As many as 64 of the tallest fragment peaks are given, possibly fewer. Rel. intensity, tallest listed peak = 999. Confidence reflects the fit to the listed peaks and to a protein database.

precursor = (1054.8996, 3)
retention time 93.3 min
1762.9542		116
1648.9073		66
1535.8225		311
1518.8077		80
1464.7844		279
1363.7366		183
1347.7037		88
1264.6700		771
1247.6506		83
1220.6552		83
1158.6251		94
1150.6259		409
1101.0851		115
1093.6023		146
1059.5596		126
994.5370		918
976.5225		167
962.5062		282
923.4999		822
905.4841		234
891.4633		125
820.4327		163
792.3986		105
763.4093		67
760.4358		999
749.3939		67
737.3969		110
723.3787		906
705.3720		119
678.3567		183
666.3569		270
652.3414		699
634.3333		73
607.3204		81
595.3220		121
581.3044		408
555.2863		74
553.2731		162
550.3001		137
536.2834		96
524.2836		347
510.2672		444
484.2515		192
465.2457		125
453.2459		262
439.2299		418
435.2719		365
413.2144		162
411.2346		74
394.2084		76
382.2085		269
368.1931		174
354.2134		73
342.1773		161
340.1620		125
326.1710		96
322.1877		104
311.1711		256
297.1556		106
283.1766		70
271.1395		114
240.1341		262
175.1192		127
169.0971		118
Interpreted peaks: y1 at 175.1192, y2 at 322.1877, y3 at 435.2719, y4 at 550.3001, y6 at 760.4358, y7 at 923.4999, y8 at 994.5370, y9 at 1093.6023, y10 at 1150.6259, y11 at 1264.6700, y12 at 1363.7366, y13 at 1464.7844, y14 at 1535.8225, y15 at 1648.9073, y16 at 1762.9542, y21++ at 1101.0851, y24++ at 1220.6552, b4 at 297.1556, b5 at 368.1931, b6 at 439.2299, b7 at 510.2672, b8 at 581.3044, b9 at 652.3414, b10 at 723.3787, b11 at 820.4327, b12 at 891.4633, b13 at 962.5062, b14 at 1059.5596, y7-H2O at 905.4841, y7-H2O++ at 453.2459, y8-H2O at 976.5225, y11-NH3 at 1247.6506, y14-NH3 at 1518.8077, b9-H2O at 634.3333, b10-H2O at 705.3720, a6 at 411.2346, internal AP at 169.0971, internal AAP at 240.1341, internal VNG at 271.1395, internal AAPA at 311.1711, internal PLD at 326.1710, internal PGAN at 340.1620, internal GANV at 342.1773, internal PAAAA at 382.2085, internal PAAPG at 394.2084, internal PAAPGA at 465.2457, internal PGANVN at 553.2731
Likeliest peptide: GAAPAAAAAAPAAPGANVNIATVNGVAYPLDLFR
Est. probability: 99%
Theoretical neutral mass: 3161.6622 Da
Intensity explained: 85%
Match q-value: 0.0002
From protein: peptidylprolyl isomerase (THSYN_19480, A0A2K8UCW5)
Organism: Candidatus Thiodictyon
Measured neutral mass: 3161.677 Da

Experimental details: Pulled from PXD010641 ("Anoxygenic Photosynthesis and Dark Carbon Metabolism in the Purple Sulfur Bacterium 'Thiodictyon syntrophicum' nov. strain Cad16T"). Sample organism: Candidatus Thiodictyon syntrophicum str. Cad16. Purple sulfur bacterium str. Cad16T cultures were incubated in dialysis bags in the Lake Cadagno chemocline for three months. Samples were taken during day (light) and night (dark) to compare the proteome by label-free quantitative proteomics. Experimental condition: strain: Cad16T; genome: GCA_002813775.1; material: cells from in situ dialysis bag culture; medium: autotrophic Pfennig's medium II; setting: Lake Cadagno chemocline, in situ. Proteolysis: trypsin. MS2 spectra: HCD, acquired on Q Exactive.